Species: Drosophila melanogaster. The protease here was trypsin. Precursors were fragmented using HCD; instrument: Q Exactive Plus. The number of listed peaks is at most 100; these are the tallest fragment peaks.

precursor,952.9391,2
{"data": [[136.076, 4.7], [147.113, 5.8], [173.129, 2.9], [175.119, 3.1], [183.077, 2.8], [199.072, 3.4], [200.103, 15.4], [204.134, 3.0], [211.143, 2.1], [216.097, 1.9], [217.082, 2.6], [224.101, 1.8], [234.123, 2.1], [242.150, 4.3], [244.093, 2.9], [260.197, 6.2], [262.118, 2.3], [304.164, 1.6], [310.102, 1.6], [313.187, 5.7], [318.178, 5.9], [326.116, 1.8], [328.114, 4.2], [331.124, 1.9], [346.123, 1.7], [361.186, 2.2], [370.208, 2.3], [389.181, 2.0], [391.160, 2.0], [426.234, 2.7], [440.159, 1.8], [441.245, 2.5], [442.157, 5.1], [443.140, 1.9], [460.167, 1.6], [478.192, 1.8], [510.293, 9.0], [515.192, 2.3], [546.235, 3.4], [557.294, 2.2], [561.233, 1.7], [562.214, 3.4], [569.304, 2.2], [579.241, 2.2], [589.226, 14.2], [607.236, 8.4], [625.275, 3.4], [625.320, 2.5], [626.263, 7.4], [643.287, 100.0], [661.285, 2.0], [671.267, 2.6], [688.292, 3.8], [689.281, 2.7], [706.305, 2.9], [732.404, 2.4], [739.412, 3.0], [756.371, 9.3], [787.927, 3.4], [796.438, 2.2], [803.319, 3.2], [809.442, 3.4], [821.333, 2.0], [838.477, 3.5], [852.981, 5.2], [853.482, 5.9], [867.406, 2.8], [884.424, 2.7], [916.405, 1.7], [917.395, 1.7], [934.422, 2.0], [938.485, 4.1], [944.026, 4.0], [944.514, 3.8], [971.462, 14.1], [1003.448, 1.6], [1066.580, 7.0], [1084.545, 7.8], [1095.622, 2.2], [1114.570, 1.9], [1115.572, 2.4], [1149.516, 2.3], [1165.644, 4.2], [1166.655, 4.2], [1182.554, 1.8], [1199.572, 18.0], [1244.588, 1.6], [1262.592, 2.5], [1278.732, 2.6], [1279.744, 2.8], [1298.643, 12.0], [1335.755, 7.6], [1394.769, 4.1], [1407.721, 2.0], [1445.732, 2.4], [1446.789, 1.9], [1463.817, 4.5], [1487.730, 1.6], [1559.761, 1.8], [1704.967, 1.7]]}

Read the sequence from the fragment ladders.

A precursor at m/z 952.9391 with charge 2+ means a neutral mass of 1903.864 Da.

Reading the y ions from the C-terminus, with water plus a proton (19.018) as the start:
y1 147.113: +128.095 = K
y2 204.134: +57.021 = G
y3 318.178: +114.044 = N
y4 546.235: +228.057 = C(+125.05)
y5 643.287: +97.052 = P
y6 756.371: +113.084 = L/I
y7 884.424: +128.053 = Q
y8 971.462: +87.038 = S
y9 1084.545: +113.083 = L/I
y10 1199.572: +115.027 = D
y11 1298.643: +99.071 = V
y13 1559.761: +261.118 = tentatively F + N, order unknown
Last y ion to MH+: 345.11 = a gap, left open

b-ion ladder, read starting at the N-terminus, from a single proton (1.007):
b2 217.082: +216.075 = tentatively D + T, or E + S, order unknown
b3 346.123: +129.041 = E
b4 460.167: +114.044 = N
b5 607.236: +147.069 = F
b6 706.305: +99.069 = V
b7 821.333: +115.028 = D
b8 934.422: +113.089 = L/I
b10 1149.516: +215.094 = tentatively N + T, or Q + S, order unknown
b11 1262.592: +113.076 = L/I

What the steps support is {216.075}ENFVDLSQLPC(+125.05)NGK; they leave the rest open. Mass does not tell L from I, so L stands for either.

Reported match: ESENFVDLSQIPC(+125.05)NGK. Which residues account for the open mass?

The gap of 216.075 is ES, calculated 216.075.
Total: 1903.862 Da calculated, 1903.864 Da from the precursor.

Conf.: secure, 99%
Fragment ions: 147.11 is y1 | 204.13 is y2 | 318.18 is y3 | 546.24 is y4 | 643.29 is y5 | 756.37 is y6 | 884.42 is y7 | 971.46 is y8 | 1084.55 is y9 | 1199.57 is y10 | 1298.64 is y11 | 1559.76 is y13 | 217.08 is b2 | 346.12 is b3 | 460.17 is b4 | 607.24 is b5 | 706.31 is b6 | 821.33 is b7 | 934.42 is b8 | 1149.52 is b10 | 1262.59 is b11 | 626.26 is y5-NH3 | 867.41 is y7-NH3 | 1182.55 is y10-NH3 | 199.07 is b2-H2O | 328.11 is b3-H2O | 442.16 is b4-H2O | 443.14 is b4-NH3 | 589.23 is b5-H2O | 688.29 is b6-H2O | 689.28 is b6-NH3 | 803.32 is b7-H2O | 916.41 is b8-H2O | 917.40 is b8-NH3 | 1244.59 is b11-H2O | 579.24 is a5 | 211.14 is internal IP | 216.10 is internal SQ | 234.12 is internal NF-CO | 242.15 is internal QI | 244.09 is internal EN | 262.12 is internal NF | 326.12 is internal PC(+125.05) | 331.12 is internal SEN | 361.19 is internal NFV | 391.16 is internal ENF | 426.23 is internal SQIP | 440.16 is internal PC(+125.05)N | 478.19 is internal SENF